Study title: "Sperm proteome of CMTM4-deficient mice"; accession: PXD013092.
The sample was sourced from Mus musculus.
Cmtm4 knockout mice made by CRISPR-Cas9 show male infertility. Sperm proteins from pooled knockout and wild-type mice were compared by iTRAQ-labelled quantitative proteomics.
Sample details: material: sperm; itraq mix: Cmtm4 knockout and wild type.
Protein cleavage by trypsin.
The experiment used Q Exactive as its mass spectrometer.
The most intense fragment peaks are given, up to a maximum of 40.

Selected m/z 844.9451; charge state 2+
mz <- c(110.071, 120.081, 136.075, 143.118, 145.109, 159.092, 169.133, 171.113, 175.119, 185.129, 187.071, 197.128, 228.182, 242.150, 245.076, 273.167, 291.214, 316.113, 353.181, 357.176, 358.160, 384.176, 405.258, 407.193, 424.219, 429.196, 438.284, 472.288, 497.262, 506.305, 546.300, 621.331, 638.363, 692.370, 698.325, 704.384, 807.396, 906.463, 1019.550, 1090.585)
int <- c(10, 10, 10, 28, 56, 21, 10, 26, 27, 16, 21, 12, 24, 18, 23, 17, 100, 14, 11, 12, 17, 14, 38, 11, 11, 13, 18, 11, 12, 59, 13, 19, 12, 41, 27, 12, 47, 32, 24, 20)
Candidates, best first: {"GLADELALVDADTNK(+144.10)": "99%"}
Modified residues: an iTRAQ 4-plex tag on K15
Molecular formula: C69[13C]3H121N18[15N]O27
Monoisotopic mass: 1687.8750 Da
Mass error: +0.4 ppm
Share of listed intensity explained: 68%
Residues whose order the peaks leave open: G1-L2, E5-L6
Ion assignments:
* 143.118 = a2
* 145.109 = tag ion
* 171.113 = b2
* 185.129 = int. LA
* 187.071 = int. AD
* 242.150 = b3
* 245.076 = int. DE
* 291.214 = y1
* 316.113 = int. ADE
* 357.176 = b4
* 358.160 = int. DEL
* 405.258 = y2
* 429.196 = int. LADE
* 506.305 = y3
* 621.331 = y4
* 692.370 = y5
* 807.396 = y6
* 906.463 = y7
* 1019.550 = y8
* 1090.585 = y9